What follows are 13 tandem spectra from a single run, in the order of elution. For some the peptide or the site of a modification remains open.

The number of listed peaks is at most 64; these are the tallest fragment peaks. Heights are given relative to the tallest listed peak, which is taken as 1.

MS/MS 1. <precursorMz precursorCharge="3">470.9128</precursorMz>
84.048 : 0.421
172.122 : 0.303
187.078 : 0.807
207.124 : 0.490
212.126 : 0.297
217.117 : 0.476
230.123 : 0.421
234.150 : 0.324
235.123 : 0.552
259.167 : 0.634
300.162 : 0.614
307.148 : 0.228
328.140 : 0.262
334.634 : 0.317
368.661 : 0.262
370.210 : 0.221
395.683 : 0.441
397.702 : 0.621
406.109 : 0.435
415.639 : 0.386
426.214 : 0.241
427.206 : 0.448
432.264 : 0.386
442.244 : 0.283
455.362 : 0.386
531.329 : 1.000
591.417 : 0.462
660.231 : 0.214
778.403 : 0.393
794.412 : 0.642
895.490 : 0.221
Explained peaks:
y2 +SK	234.150
y6	794.412
y6++	397.702
b2 +EG	187.078
b8++	426.214
y2-NH3	217.117
a3	230.123
imm E-H2O	84.048
First choice: EGALFVPHYYSK
Reliability: 65%
Precursor neutral mass: 1409.717 Da

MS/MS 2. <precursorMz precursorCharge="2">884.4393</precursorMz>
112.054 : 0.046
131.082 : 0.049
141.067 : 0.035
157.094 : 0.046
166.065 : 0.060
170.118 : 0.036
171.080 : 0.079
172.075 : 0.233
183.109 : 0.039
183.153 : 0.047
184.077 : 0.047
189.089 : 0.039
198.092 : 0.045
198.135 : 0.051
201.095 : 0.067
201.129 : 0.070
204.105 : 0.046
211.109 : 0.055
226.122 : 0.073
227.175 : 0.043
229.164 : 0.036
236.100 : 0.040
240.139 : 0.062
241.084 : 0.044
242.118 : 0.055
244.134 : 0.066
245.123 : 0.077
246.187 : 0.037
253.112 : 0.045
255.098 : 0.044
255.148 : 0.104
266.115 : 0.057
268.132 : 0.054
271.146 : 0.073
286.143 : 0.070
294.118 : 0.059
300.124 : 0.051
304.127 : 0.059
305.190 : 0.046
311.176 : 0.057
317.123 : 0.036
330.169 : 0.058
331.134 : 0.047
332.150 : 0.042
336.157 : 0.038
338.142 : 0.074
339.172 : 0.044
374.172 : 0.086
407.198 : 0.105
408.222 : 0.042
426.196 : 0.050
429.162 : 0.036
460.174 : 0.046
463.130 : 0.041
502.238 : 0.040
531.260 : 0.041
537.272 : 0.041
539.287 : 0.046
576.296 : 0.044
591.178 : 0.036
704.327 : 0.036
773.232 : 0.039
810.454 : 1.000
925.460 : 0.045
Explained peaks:
y3 +ASK	305.190
y5 +SF	539.287
y8 +LSW	925.460
b2 +GN	172.075
b3 +V	271.146
First choice: GNVETNDILSWSFASK
Reliability: 75%
Precursor neutral mass: 1766.864 Da

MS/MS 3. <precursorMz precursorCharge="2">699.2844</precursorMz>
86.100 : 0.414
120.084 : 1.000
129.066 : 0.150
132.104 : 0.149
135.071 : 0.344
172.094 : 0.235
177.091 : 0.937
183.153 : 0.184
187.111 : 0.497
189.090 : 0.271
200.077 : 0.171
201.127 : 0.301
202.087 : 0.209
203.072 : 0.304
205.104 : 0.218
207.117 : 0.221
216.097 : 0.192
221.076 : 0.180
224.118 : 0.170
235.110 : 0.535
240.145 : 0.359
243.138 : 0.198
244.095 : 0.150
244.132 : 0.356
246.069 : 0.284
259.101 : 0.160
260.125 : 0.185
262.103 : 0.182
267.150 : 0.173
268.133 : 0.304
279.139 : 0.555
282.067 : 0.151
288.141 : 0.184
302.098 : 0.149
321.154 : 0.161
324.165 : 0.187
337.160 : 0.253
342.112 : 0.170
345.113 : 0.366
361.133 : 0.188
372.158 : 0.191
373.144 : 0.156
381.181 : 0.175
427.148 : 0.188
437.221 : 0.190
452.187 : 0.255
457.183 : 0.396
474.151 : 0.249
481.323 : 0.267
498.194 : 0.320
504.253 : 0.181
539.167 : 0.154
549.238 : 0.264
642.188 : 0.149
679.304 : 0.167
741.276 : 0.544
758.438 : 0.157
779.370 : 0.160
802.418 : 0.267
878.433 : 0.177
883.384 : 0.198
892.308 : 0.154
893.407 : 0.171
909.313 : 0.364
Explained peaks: none made
First choice: unidentified
Precursor neutral mass: 1396.554 Da

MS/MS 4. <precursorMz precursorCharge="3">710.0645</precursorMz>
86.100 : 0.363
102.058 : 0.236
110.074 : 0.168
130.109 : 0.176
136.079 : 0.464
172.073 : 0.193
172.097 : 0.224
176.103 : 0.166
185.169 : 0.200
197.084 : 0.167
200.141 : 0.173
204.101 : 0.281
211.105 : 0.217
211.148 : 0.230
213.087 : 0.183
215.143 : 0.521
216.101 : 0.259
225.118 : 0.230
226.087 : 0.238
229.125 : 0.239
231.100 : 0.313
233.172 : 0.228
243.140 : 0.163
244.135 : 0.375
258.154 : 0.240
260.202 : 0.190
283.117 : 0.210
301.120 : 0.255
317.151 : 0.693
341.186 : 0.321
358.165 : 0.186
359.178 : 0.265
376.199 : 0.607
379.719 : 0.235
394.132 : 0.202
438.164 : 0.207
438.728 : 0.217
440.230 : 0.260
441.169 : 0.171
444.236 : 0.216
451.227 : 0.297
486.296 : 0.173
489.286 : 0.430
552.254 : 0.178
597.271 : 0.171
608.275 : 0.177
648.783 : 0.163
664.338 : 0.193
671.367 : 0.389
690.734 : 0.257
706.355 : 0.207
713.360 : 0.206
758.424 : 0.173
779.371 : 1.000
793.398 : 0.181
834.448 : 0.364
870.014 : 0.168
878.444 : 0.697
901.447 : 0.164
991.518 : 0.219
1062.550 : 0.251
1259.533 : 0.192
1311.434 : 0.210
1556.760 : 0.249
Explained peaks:
y2 +IK	260.202
y4 +PE	486.296
y6 +NA	671.367
y7 +Y	834.448
y9 +DL	1062.550
a1	86.100
a2	185.169
imm E	102.058
imm Y	136.079
First choice: IVVLDINGEIDLYNAPEIK
Reliability: 90%
Mods: none | Intensity explained: 15% | Precursor neutral mass: 2127.172 Da | Residues whose order the peaks leave open: I1-I10, D11-L12, N14-A15, P16-E17, I18-K19

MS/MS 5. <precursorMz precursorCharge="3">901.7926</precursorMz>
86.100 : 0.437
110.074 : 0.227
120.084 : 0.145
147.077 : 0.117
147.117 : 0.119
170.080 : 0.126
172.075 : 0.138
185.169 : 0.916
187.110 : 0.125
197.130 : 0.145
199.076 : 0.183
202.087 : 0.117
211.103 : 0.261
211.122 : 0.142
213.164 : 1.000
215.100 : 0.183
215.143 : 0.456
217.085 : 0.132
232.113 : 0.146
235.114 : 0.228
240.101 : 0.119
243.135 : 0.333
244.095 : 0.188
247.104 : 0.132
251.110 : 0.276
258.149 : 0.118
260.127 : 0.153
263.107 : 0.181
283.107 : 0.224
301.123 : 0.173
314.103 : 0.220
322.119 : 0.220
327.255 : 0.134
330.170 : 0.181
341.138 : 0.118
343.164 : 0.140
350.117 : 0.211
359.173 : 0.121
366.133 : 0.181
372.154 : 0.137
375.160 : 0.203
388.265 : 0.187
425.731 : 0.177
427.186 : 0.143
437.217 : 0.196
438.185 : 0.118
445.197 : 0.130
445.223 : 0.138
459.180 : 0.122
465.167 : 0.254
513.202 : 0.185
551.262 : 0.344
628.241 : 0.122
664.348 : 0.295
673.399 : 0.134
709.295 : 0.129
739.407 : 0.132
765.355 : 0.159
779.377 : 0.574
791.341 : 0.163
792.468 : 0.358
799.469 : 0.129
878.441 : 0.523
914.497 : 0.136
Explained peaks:
y1 +K	147.117
y3 +LQ	388.265
y5 +EF	664.348
y6 +K	792.468
y13++	739.407
b2 +LV	213.164
y2-NH3	258.149
a1	86.100
a2	185.169
int. SGG	202.087
int. LES	330.170
int. DYS	366.133
int. LESD	445.197
int. SDFD	465.167
int. FDYS	513.202
imm F	120.084
First choice: LVLESDFDYSGGVSEEAIKEFLQK
Reliability: 90%
Mods: none | Intensity explained: 34% | Precursor neutral mass: 2702.356 Da | Residues whose order the peaks leave open: L1-V2, L3-G11, G12-I18, E20-F21, L22-Q23

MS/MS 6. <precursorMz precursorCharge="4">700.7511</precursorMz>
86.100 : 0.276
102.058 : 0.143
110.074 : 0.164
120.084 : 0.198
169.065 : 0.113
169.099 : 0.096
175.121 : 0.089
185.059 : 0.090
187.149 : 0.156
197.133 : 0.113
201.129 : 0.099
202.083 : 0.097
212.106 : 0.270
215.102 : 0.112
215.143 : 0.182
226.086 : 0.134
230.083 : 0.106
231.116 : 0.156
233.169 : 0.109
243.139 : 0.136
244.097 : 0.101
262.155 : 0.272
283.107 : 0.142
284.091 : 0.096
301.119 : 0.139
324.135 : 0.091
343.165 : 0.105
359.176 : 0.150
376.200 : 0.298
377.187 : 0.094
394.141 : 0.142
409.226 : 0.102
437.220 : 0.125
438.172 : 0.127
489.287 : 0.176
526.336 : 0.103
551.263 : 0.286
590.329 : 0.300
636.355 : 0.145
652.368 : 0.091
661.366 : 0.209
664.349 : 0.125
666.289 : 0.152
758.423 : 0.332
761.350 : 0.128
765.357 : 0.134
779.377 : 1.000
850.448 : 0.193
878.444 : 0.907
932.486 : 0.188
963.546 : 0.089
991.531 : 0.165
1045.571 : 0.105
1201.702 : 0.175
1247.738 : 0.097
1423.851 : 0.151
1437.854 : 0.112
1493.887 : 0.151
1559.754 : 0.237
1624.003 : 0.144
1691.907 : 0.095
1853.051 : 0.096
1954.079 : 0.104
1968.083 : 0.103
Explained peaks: none made
First choice: no confident match
Precursor neutral mass: 2798.975 Da

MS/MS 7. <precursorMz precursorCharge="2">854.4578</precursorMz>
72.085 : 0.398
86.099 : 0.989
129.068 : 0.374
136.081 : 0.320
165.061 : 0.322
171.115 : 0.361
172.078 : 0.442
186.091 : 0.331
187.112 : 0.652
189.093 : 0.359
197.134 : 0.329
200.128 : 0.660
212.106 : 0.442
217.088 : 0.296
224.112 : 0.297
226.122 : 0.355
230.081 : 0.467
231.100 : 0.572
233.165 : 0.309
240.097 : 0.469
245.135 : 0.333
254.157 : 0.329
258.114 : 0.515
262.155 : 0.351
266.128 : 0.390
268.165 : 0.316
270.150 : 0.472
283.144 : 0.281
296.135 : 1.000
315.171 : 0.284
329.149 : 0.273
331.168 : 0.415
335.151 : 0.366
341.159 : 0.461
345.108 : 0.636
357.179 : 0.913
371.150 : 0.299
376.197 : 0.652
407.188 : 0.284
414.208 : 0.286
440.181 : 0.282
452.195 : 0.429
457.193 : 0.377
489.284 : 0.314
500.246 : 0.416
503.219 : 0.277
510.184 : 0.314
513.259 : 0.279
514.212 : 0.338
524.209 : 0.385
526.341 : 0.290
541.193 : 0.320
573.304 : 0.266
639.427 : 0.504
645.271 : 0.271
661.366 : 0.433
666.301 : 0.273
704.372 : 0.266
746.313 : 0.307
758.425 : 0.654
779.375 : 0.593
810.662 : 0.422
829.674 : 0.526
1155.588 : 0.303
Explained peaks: none made
First choice: not identified
Precursor neutral mass: 1706.901 Da

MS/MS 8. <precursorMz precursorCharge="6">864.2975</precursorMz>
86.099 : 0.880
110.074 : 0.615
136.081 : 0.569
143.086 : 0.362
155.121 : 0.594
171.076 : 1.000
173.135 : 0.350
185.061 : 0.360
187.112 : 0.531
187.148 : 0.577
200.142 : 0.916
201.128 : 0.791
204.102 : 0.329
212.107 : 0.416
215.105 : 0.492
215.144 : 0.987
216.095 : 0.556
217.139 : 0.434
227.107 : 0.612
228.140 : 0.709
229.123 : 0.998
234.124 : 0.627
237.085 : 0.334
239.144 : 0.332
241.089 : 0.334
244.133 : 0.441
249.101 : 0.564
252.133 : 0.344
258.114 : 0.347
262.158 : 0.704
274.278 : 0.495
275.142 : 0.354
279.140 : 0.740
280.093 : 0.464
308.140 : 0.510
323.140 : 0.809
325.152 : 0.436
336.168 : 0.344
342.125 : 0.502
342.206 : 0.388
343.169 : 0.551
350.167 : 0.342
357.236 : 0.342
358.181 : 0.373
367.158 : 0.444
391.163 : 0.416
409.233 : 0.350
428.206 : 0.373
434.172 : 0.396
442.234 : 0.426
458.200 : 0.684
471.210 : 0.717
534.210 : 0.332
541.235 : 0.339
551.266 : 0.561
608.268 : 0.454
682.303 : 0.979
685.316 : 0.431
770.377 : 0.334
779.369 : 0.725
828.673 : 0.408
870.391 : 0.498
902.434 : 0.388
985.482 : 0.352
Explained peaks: none made
First choice: no reliable match
Precursor neutral mass: 5179.741 Da

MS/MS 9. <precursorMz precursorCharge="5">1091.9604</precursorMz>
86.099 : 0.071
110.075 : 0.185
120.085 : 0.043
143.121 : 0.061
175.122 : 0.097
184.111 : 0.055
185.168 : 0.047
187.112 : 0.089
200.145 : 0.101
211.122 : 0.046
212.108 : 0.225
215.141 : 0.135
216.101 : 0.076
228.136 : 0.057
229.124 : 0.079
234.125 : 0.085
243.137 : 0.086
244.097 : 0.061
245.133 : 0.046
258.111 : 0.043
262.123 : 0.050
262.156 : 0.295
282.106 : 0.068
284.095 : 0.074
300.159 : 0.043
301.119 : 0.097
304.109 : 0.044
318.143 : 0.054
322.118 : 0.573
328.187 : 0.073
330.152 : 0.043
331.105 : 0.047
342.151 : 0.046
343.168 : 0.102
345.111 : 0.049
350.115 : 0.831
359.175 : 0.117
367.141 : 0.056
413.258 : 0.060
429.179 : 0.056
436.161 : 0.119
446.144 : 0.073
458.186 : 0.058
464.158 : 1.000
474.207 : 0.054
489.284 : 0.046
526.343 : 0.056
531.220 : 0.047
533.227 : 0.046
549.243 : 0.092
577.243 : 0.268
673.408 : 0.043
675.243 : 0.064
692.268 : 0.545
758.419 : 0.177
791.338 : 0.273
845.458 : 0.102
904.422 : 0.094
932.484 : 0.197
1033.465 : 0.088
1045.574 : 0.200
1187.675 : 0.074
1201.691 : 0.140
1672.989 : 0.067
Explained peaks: none made
First choice: unidentified
Precursor neutral mass: 5454.766 Da

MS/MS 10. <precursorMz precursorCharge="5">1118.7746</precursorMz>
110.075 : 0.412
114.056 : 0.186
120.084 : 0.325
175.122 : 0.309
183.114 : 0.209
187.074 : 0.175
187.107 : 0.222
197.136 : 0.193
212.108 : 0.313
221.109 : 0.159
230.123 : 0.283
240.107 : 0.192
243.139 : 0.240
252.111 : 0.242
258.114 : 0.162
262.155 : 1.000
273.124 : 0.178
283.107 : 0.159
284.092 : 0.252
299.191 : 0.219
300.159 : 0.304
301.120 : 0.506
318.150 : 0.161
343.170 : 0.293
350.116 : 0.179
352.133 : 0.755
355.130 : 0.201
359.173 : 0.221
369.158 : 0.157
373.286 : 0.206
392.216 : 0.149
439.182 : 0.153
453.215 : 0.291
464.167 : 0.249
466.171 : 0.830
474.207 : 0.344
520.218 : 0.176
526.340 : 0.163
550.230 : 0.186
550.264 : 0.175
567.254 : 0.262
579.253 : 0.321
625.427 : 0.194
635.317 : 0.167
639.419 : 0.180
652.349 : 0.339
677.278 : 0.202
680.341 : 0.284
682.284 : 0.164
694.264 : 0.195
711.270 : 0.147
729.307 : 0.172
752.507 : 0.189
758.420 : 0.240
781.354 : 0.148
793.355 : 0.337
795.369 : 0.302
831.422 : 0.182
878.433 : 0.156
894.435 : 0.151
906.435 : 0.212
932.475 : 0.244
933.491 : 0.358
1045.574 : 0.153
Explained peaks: none made
First choice: no reliable match
Precursor neutral mass: 5588.837 Da

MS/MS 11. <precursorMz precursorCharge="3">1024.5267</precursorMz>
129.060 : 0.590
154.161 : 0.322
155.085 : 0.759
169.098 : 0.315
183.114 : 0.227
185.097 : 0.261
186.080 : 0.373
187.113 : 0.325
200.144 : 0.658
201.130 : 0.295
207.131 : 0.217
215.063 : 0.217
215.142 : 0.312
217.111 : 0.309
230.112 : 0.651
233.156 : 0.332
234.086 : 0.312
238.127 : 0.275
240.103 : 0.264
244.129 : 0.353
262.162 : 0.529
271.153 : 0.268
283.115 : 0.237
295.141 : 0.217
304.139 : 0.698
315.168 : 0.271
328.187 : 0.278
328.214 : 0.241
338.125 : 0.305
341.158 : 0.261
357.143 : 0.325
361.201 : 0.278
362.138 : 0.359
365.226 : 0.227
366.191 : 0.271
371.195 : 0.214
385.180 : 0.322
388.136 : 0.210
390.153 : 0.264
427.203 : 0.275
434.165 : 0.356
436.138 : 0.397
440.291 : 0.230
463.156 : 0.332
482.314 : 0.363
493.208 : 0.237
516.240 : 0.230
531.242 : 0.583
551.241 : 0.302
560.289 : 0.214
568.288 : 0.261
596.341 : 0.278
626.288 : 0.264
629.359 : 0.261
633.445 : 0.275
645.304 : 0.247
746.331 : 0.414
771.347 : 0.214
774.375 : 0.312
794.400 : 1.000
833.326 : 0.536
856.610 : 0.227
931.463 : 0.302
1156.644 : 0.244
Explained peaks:
y4	560.289
y6 +PH	794.400
b5	531.242
b6 +N	645.304
y2-NH3	217.111
y9-H2O++	568.288
First choice: TDNSLNVLISSIEM(ox)KEGALFVPHYYSK
Reliability: 60%
Precursor neutral mass: 3070.558 Da

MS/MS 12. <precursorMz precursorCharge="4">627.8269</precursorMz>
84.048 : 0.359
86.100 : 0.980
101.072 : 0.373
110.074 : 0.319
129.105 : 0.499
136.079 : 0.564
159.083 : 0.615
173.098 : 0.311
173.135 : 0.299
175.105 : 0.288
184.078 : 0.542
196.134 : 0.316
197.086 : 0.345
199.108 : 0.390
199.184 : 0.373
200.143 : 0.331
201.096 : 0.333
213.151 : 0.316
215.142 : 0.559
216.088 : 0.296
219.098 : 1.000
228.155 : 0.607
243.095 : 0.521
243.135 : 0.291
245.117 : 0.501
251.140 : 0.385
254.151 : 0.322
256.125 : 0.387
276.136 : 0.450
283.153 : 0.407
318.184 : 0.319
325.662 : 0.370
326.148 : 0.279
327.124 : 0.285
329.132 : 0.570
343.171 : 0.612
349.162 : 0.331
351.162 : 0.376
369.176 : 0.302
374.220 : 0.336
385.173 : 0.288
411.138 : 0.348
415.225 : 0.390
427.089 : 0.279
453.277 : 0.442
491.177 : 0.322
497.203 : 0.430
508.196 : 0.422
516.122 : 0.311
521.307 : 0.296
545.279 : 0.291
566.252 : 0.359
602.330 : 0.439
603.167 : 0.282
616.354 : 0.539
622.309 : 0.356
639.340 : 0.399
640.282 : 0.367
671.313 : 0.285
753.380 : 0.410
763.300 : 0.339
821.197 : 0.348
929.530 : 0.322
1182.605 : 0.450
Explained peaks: none made
First choice: unassigned
Precursor neutral mass: 2507.278 Da

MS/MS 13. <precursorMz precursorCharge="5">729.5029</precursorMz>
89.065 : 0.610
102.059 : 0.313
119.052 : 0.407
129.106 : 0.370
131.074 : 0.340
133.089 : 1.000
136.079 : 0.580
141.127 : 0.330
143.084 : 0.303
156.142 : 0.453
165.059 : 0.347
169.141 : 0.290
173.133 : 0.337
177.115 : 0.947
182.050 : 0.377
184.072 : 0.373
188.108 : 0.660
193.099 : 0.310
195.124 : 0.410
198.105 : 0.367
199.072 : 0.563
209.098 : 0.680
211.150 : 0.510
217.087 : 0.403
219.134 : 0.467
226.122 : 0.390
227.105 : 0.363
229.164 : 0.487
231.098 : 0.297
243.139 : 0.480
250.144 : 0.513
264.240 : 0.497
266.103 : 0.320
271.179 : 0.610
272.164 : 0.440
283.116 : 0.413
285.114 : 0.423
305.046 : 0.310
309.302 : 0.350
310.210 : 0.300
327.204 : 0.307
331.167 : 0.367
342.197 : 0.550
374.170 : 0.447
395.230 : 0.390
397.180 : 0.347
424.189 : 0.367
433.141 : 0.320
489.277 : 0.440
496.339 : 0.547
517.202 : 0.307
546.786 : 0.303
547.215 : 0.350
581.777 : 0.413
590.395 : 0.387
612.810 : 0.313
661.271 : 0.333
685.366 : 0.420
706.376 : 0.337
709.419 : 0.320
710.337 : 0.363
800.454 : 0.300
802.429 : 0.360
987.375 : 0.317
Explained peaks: none made
First choice: no reliable match
Precursor neutral mass: 3642.478 Da

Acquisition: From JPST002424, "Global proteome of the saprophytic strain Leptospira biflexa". The sample: organism: Leptospira biflexa; strain: serovar Patoc strain Patoc 1 (Paris); fraction: gel section 11. Enzymatic digestion was performed using trypsin. Spectra from Q Exactive.